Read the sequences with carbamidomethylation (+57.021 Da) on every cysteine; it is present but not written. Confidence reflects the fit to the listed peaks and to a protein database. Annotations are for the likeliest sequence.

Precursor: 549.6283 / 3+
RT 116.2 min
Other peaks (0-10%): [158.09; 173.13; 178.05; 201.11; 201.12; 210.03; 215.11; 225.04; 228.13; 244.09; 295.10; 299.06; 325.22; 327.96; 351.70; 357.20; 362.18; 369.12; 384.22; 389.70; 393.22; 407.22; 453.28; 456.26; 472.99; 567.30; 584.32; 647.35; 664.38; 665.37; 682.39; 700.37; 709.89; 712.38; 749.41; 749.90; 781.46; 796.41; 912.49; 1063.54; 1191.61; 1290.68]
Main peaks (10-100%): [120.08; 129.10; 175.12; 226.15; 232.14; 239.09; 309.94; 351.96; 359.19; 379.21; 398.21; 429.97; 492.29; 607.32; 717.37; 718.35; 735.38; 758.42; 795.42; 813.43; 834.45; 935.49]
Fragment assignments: [(120.08, "imm F"), (158.09, "y1-NH3"), (173.13, "TV-CO internal"), (175.12, "y1"), (201.11, "a2"), (201.12, "TV internal"), (215.11, "y2-NH3"), (226.15, "PK internal"), (228.13, "VQ internal"), (232.14, "y2"), (244.09, "QD internal"), (325.22, "PKV internal"), (357.20, "b3"), (359.19, "y6-H2O 2+"), (362.18, "y3-NH3"), (379.21, "y3"), (398.21, "b7-H2O 2+"), (407.22, "b7 2+"), (453.28, "PKVQ internal"), (456.26, "b4"), (492.29, "y4"), (584.32, "b5"), (607.32, "y5"), (682.39, "PKVQQT internal"), (709.89, "y12 2+"), (712.38, "b6"), (717.37, "y6-H2O"), (718.35, "y6-NH3"), (735.38, "y6"), (749.41, "y13-H2O 2+"), (749.90, "y13-NH3 2+"), (758.42, "y13 2+"), (795.42, "b7-H2O"), (796.41, "b7-NH3"), (813.43, "b7"), (834.45, "y7"), (912.49, "b8"), (935.49, "y8"), (1063.54, "y9"), (1191.61, "y10"), (1290.68, "y11")]
ID: MPKVQQTVQDLFGR
Chance of being right: 0.99
Formula: C72H119N21O21S
Theoretical neutral mass: 1645.8610 Da
Mass error: +1.2 ppm
Intensity explained: 76%
Bond coverage: 13 of 13
Order taken from the database: none

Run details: The study's record names Homo sapiens and Mus musculus. Enzyme: trypsin. Data were collected on Q Exactive.